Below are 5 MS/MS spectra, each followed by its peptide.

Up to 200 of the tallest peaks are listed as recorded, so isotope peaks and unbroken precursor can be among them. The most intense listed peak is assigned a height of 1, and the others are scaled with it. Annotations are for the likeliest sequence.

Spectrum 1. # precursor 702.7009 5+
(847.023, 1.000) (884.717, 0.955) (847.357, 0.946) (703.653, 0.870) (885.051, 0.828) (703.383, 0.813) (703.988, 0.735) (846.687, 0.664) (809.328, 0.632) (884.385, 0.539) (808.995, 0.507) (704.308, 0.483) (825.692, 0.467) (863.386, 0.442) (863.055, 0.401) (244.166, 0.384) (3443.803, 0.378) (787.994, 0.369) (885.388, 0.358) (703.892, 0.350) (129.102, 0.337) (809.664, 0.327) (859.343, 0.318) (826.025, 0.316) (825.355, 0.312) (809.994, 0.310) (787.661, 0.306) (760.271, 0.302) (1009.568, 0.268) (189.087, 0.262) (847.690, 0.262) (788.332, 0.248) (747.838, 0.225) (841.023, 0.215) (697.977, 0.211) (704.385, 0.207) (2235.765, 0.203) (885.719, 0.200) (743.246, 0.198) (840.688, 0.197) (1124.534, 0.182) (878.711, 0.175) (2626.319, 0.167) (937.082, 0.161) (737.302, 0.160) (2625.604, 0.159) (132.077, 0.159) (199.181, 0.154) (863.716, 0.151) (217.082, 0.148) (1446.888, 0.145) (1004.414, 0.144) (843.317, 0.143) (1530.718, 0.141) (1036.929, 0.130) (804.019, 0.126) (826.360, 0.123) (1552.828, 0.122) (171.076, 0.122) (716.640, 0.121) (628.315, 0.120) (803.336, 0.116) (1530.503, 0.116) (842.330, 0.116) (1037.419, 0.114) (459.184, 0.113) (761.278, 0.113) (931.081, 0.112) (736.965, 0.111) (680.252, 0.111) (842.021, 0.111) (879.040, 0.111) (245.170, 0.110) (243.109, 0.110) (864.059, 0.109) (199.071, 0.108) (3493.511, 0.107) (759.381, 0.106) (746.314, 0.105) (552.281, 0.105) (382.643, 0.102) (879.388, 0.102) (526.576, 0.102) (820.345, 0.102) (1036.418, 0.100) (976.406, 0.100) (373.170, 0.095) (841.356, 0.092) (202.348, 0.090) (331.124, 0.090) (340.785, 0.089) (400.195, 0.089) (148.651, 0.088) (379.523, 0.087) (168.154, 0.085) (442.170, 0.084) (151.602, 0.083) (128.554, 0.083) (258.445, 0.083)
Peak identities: 129.102 (y1-18), 189.087 (a2), 199.071 (b2-18), 217.082 (b2), 244.166 (y2), 245.170 (y2 isotope), 331.124 (b3), 459.184 (b4), 552.281 (y9^2+), 736.965 (y18^3+), 737.302 (y18^3+ isotope), 743.246 (b7-17), 747.838 (y12^2+), 759.381 (y6), 760.271 (b7), 761.278 (b7 isotope), 808.995 (y20^3+), 809.328 (y20^3+ isotope), 809.664 (y20^3+ 2nd isotope), 809.994 (y20^3+ 3rd isotope), 842.330 (b8-17), 846.687 (y21^3+), 847.023 (y21^3+ isotope), 847.357 (y21^3+ 2nd isotope), 847.690 (y21^3+ 3rd isotope), 859.343 (b8), 884.385 (y22^3+), 884.717 (y22^3+ isotope), 885.051 (y22^3+ 2nd isotope), 885.388 (y22^3+ 3rd isotope), 1004.414 (y17-64^2+), 1036.418 (y17^2+), 1036.929 (y17^2+ isotope)
Sequences that fit:
1. DTNQEDGVIISEHGEDEM[Oxidation]DM[Oxidation]ESEKEEEKPK: very likely
Matched intensity: 45%; Species: Homo sapiens; Precursor neutral mass: 3508.468 Da

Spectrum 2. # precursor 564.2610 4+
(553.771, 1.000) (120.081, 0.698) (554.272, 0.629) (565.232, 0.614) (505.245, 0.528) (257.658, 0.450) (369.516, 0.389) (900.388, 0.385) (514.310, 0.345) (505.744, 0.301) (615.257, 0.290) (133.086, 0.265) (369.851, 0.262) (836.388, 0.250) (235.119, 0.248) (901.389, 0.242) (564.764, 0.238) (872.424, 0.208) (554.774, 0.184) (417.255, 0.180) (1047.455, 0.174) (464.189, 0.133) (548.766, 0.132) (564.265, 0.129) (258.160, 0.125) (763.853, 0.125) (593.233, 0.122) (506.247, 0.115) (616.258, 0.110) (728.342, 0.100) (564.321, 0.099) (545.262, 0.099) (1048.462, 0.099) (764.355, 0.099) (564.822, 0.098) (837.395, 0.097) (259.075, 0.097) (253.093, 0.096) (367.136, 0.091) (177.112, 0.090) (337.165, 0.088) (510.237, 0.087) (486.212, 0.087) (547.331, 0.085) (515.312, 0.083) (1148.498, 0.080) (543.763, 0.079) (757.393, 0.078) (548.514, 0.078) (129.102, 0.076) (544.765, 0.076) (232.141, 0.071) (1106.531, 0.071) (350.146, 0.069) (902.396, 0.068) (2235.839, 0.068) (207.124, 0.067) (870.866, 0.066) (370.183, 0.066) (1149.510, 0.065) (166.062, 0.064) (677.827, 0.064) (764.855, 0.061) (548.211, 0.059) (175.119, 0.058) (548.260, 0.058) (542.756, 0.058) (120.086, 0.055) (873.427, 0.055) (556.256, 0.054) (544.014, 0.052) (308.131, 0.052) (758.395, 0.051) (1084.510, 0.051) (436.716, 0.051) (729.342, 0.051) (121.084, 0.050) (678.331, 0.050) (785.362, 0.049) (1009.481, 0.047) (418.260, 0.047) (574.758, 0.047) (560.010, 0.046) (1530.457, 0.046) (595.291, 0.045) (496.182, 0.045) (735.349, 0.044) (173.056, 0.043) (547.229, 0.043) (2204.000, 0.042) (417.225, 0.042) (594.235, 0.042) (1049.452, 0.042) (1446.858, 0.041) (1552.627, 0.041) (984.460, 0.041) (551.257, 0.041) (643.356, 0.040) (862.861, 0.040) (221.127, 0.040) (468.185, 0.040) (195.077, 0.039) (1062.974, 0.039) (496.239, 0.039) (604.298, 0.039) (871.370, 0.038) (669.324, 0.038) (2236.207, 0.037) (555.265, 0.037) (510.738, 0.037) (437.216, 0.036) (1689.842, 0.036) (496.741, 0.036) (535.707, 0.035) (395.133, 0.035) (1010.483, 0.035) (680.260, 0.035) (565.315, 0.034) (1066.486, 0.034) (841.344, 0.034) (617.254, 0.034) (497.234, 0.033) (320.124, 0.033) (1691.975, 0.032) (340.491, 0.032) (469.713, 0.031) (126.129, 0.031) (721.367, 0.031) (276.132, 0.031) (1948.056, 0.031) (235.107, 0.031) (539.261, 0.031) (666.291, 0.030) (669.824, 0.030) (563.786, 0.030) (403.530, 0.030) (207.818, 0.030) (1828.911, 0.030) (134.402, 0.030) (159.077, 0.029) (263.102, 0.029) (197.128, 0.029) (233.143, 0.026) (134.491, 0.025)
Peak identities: 120.081 (immonium F), 121.084 (immonium F isotope), 173.056 (GD internal), 175.119 (y1), 195.077 (b2-64), 207.124 (PH-28 internal), 232.141 (y2), 233.143 (y2 isotope), 235.107 (DF-28 internal), 235.119 (PH internal), 253.093 (HD internal), 257.658 (y5^2+), 258.160 (y5^2+ isotope), 259.075 (b2), 263.102 (DF internal), 308.131 (b5^2+), 320.124 (GDF internal), 337.165 (y9^3+), 350.146 (PHD internal), 367.136 (HDN internal), 369.516 (y10^3+), 369.851 (y10^3+ isotope), 370.183 (y10^3+ 2nd isotope), 417.255 (y4), 418.260 (y4 isotope), 436.716 (y8^2+), 437.216 (y8^2+ isotope), 464.189 (PHDN internal), 486.212 (b4), 496.182 (HDNE internal), 496.239 (y9-18^2+), 496.741 (y9-18^2+ isotope), 505.245 (y9^2+), 505.744 (y9^2+ isotope), 506.247 (y9^2+ 2nd isotope), 514.310 (y5), 515.312 (y5 isotope), 545.262 (y10-17^2+), 548.260 (p-64^4+), 548.514 (p-64^4+ isotope), 548.766 (p-64^4+ 2nd isotope), 551.257 (b5-64), 553.771 (y10^2+), 554.272 (y10^2+ isotope), 554.774 (y10^2+ 2nd isotope), 560.010 (p-17^4+), 564.265 (p^4+), 574.758 (b10^2+), 593.233 (PHDNE internal), 594.235 (PHDNE internal isotope), 595.291 (y11-18^2+), 604.298 (y11^2+), 615.257 (b5), 616.258 (b5 isotope), 643.356 (y6), 669.324 (y12-17^2+), 669.824 (y12-17^2+ isotope), 677.827 (y12^2+), 678.331 (y12^2+ isotope), 721.367 (b7-64), 728.342 (b6), 729.342 (b6 isotope), 735.349 (y13^2+), 757.393 (y7), 758.395 (y7 isotope), 763.853 (y14^2+), 764.355 (y14^2+ isotope), 764.855 (y14^2+ 2nd isotope), 785.362 (b7), 836.388 (b8-64), 837.395 (b8-64 isotope), 870.866 (b15^2+), 871.370 (b15^2+ isotope), 872.424 (y8), 873.427 (y8 isotope), 900.388 (b8), 901.389 (b8 isotope), 902.396 (b8 2nd isotope), 1009.481 (y9), 1010.483 (y9 isotope), 1047.455 (b9), 1048.462 (b9 isotope), 1084.510 (b10-64), 1106.531 (y10), 1148.498 (b10), 1149.510 (b10 isotope)
Sequences that fit:
1. [Gln->pyro-Glu]-QM[Oxidation]ARELGDFTPHDNEPGKGR: near certain
Matched intensity: 76%; Species: Homo sapiens; Precursor neutral mass: 2253.015 Da

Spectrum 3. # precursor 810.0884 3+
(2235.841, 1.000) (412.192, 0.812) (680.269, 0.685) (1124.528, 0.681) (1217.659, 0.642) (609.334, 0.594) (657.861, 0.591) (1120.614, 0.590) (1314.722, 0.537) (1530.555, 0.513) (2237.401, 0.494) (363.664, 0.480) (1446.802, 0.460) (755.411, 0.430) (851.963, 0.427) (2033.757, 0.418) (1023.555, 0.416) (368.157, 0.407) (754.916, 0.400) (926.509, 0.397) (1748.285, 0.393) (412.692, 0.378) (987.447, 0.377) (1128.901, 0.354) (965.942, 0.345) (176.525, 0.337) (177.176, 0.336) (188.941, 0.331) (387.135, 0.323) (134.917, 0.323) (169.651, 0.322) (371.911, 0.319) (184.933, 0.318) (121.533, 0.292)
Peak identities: 368.157 (b3-17), 609.334 (y14^2+), 657.861 (y15^2+), 754.916 (y17^2+), 755.411 (y17^2+ isotope), 851.963 (y19^2+), 926.509 (y11), 1023.555 (y12), 1120.614 (y13), 1217.659 (y14), 1314.722 (y15)
Sequences that fit:
1. QQQM[Oxidation]PPPPPPPPPPPPAGGTGGKGK: very likely
Matched intensity: 35%; Species: Homo sapiens; Precursor neutral mass: 2427.243 Da

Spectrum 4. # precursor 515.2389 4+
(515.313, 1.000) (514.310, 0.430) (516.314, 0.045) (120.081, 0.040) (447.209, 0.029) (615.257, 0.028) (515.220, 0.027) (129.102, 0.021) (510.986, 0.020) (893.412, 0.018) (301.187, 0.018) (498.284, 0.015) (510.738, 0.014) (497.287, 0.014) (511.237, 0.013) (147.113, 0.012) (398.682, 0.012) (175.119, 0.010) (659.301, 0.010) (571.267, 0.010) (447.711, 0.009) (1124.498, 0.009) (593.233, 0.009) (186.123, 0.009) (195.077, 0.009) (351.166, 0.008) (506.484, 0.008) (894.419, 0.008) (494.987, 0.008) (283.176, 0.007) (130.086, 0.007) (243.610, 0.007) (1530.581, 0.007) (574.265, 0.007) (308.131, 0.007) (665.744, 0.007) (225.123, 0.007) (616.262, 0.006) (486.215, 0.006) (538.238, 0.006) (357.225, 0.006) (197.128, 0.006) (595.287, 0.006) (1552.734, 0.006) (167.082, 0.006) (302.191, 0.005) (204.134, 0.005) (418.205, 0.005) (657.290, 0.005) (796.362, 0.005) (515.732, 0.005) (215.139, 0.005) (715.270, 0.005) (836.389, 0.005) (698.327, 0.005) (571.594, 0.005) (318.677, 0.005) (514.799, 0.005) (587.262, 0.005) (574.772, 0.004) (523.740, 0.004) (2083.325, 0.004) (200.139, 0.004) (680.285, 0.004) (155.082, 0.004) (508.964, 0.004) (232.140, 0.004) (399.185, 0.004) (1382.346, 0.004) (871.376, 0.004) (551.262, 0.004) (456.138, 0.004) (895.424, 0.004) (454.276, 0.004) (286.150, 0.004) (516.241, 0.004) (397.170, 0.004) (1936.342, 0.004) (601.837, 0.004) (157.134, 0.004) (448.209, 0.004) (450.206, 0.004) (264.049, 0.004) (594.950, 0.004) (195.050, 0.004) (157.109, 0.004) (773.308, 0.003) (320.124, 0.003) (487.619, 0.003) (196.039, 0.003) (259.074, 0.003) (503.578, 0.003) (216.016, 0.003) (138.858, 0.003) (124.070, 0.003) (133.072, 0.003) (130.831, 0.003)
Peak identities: 120.081 (immonium F), 129.102 (y1-18), 130.086 (y1-17), 147.113 (y1), 155.082 (PG internal), 186.123 (y2-18), 204.134 (y2), 243.610 (b4-17^2+), 259.074 (b2-17), 283.176 (y3-18), 286.150 (RE internal), 301.187 (y3), 302.191 (y3 isotope), 308.131 (b5-17^2+), 320.124 (GDF internal), 398.682 (y7^2+), 399.185 (y7^2+ isotope), 447.209 (y8^2+), 447.711 (y8^2+ isotope), 448.209 (y8^2+ 2nd isotope), 450.206 (b8-18^2+), 486.215 (b4-17), 510.738 (p-18^4+), 510.986 (p-17^4+), 511.237 (p-17^4+ isotope), 523.740 (b9-18^2+), 571.267 (y10^2+), 574.265 (b10-18^2+), 574.772 (b10-18^2+ isotope), 593.233 (PHDNE internal), 594.950 (y16^3+), 595.287 (y16^3+ isotope), 615.257 (b5-17), 616.262 (b5-17 isotope), 657.290 (y12^2+), 659.301 (y6), 796.362 (y7), 893.412 (y8), 894.419 (y8 isotope), 895.424 (y8 2nd isotope), 1124.498 (y10-17)
Sequences that fit:
1. QM[Oxidation]ARELGDFTPHDNEPGK: near certain
Matched intensity: 19%; Species: Homo sapiens; Precursor neutral mass: 2056.926 Da

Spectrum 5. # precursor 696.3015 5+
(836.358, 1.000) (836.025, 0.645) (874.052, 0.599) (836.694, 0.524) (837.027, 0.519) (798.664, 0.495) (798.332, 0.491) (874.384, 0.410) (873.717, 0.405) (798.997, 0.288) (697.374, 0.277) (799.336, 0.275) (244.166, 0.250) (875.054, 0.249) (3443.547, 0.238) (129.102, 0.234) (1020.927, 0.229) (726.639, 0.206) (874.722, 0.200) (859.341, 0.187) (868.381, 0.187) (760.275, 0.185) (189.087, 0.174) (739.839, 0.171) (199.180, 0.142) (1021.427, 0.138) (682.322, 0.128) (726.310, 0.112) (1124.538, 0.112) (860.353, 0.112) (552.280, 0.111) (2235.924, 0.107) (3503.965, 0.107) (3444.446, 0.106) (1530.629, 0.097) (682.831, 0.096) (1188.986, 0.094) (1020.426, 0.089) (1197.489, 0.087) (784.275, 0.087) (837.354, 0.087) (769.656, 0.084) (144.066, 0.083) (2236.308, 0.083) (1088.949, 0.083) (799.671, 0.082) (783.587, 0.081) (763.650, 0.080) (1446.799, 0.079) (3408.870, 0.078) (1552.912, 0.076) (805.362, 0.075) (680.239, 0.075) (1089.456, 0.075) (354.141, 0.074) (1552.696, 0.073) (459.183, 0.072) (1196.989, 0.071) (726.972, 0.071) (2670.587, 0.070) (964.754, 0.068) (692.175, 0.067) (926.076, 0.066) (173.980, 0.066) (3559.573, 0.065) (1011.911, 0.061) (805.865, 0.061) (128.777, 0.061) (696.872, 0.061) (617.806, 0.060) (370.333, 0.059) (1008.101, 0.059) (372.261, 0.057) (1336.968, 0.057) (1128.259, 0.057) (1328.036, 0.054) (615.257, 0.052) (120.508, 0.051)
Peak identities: 129.102 (y1-18), 189.087 (a2), 244.166 (y2), 354.141 (SEH internal), 372.261 (y3), 459.183 (b4), 552.280 (y9^2+), 682.322 (y11^2+), 726.310 (y18^3+), 726.639 (y18^3+ isotope), 726.972 (y18^3+ 2nd isotope), 739.839 (y12^2+), 760.275 (b7), 798.332 (y20^3+), 798.664 (y20^3+ isotope), 798.997 (y20^3+ 2nd isotope), 799.336 (y20^3+ 3rd isotope), 805.362 (y13^2+), 805.865 (y13^2+ isotope), 836.025 (y21^3+), 836.358 (y21^3+ isotope), 836.694 (y21^3+ 2nd isotope), 837.027 (y21^3+ 3rd isotope), 859.341 (b8), 873.717 (y22^3+), 874.052 (y22^3+ isotope), 874.384 (y22^3+ 2nd isotope), 874.722 (y22^3+ 3rd isotope), 1011.911 (y17-17^2+), 1020.426 (y17^2+), 1088.949 (y18^2+), 1089.456 (y18^2+ isotope), 1196.989 (y20^2+), 1197.489 (y20^2+ isotope)
Sequences that fit:
1. DTNQEDGVIISEHGEDEMDMESEKEEEKPK: very likely
Matched intensity: 66%; Species: Homo sapiens; Precursor neutral mass: 3476.471 Da

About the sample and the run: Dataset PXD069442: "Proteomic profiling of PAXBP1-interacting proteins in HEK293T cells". The sample was prepared from Homo sapiens. Conditions of this sample: strain: HEK293T; material: cells; extract: in-gel tryptic digest of gel slices. The protease used was trypsin. Fragmentation: HCD; instrument: Orbitrap Fusion.